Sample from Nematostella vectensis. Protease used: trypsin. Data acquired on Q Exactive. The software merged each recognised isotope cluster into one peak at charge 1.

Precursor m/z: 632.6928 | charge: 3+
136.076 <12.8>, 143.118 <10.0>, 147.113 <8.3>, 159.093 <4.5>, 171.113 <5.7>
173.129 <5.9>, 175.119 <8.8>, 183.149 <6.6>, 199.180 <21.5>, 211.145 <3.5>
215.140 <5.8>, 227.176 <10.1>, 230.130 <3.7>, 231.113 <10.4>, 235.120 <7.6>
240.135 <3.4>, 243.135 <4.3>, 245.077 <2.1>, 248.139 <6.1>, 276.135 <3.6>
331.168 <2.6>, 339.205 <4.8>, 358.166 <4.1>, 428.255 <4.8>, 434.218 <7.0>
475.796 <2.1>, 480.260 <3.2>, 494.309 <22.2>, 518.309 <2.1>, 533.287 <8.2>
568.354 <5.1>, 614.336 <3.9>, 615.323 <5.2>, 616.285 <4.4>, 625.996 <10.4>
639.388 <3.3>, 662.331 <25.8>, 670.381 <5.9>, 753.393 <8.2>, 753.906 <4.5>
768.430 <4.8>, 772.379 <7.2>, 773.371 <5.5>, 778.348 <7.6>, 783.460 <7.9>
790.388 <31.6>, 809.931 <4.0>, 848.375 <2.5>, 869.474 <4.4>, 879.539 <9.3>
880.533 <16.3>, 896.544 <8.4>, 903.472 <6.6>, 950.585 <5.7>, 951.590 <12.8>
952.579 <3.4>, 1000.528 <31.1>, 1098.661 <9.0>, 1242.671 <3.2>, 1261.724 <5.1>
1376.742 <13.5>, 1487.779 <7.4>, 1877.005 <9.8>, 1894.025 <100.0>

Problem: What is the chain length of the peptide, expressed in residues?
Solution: 16 residues long.

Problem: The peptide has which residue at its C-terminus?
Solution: R (arginine).

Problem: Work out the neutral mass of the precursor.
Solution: Taking the proton mass 1.00728 off the m/z and then multiplying by 3 gives 1895.057 Da.

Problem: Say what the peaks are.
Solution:
ion	m/z
y1	175.119
y3	434.218
y4	533.287
y5	662.331
y6	790.388
y7	903.472
y8	1000.528
b2	227.176
b7	783.460
b8	896.544
y6-H2O	772.379
a2	199.180
int. PLQ	339.205

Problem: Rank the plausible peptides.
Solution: LIAEKVELPLQEVC[Carbamidomethyl]VR (0.99)

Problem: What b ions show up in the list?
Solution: b2, b7 and b8.

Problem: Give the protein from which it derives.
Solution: Aspartyl aminopeptidase (NEMVEDRAFT_v1g238321, A7RHL4), residues 389 to 404.